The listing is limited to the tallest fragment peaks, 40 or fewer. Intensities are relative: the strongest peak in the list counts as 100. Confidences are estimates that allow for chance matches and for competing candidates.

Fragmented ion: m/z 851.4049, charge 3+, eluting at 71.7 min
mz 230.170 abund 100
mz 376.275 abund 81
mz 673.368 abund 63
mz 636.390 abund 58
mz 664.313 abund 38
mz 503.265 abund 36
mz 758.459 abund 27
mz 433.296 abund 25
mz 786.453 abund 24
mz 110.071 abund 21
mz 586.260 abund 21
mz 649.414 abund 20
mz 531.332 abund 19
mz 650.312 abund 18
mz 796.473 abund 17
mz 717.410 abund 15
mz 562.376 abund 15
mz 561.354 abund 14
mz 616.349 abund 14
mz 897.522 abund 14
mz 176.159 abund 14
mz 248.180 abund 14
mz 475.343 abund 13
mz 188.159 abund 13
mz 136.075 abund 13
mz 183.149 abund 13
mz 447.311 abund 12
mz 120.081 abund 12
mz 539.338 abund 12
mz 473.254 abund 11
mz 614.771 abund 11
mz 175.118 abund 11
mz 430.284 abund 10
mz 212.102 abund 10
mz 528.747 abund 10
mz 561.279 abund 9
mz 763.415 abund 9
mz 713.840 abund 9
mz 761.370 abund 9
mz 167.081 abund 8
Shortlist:
  [+229.1629]-AGDRNS[+79.9663]EDDGVVMTFSSVK[+229.1629], probability 99%
Modified residues: a TMT 6/10/11-plex tag on the N-terminus, phosphorylation on S6 and a TMT 6/10/11-plex tag on K19
Molecular formula: C98[13C]8H173N26[15N]2O40PS
Calculated mass: 2551.2031 Da
Matched intensity: 36%
What each peak is: immonium F (120.081); whole tag (230.170); y1+ (376.275); b3+ (473.254); y2+ (475.343); b8-H3PO4++ (528.747); y3+ (562.376); b9-H3PO4++ (586.260); b10-H3PO4++ (614.771); b12-H3PO4++ (713.840); y5+ (796.473); y6+ (897.522)

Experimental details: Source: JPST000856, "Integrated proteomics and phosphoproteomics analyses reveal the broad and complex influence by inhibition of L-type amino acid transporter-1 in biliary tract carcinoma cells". Species: Homo sapiens. Four biliary tract cancer cell lines were treated with the LAT1-specific inhibitor JPH203 to examine changes in protein expression and phosphorylation signalling. Treated and control samples of each cell line were labelled with tandem mass tags and analysed as whole proteome and as IMAC-enriched phosphoproteome, each labelled set split into several fractions. Experimental condition: strain: KKU-100; material: biliary tract cancer cells; extract: IMAC phosphopeptide enrichment. The peptides result from digestion with trypsin. Recorded on Q Exactive.